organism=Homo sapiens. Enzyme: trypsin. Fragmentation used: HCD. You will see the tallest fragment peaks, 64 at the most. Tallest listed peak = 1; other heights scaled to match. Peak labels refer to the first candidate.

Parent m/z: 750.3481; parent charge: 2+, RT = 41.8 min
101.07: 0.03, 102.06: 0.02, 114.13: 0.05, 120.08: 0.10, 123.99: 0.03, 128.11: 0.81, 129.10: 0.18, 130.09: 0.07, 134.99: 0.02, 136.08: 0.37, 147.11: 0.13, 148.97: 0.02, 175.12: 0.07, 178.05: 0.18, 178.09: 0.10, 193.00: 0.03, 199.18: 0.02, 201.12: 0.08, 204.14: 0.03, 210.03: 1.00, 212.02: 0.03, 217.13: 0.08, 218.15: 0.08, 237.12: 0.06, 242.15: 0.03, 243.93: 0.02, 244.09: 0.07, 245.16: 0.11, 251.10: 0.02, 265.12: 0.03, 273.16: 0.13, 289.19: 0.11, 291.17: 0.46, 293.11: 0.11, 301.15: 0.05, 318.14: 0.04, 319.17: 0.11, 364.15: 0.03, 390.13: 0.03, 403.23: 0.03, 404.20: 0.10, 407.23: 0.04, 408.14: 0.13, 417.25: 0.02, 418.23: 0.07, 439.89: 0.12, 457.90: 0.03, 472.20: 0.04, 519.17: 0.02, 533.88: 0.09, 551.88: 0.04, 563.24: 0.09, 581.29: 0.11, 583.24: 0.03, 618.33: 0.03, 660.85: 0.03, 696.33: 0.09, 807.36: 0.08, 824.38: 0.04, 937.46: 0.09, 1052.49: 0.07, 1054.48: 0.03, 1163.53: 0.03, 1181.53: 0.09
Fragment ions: 147.11 y(1) | 218.15 y(2) | 289.19 y(3) | 418.23 y(4) | 581.29 y(5) | 696.33 y(6) | 824.38 y(7) | 937.46 y(8) | 1052.49 y(9) | 1181.53 y(10) | 319.17 b(2) | 563.24 b(4) | 129.10 y(1)-H2O | 130.09 y(1)-NH3 | 201.12 y(2)-NH3 | 807.36 y(7)-NH3 | 1163.53 y(10)-H2O | 301.15 b(2)-H2O | 128.11 a(1) | 291.17 a(2) | 242.15 internal-IQ | 244.09 internal-QD | 265.12 internal-YE-CO | 293.11 internal-YE | 364.15 internal-YEA | 390.13 internal-YED-H2O | 408.14 internal-YED | 472.20 internal-DIQD | 101.07 immonium Q | 102.06 immonium E | 136.08 immonium Y
Best match: [+42.0106]-IYEDIQDYEAAK (confidence 99%)
Modified residues: acetylation on the N-terminus; Explained intensity: 58%; Protein: Dynein axonemal heavy chain 10 (DNAH10, Q8IVF4); Position in protein: 2745-2756; Taxon: Homo sapiens; Measured neutral mass: 1498.682 Da; Order not fixed by the main ion series: I1-Y2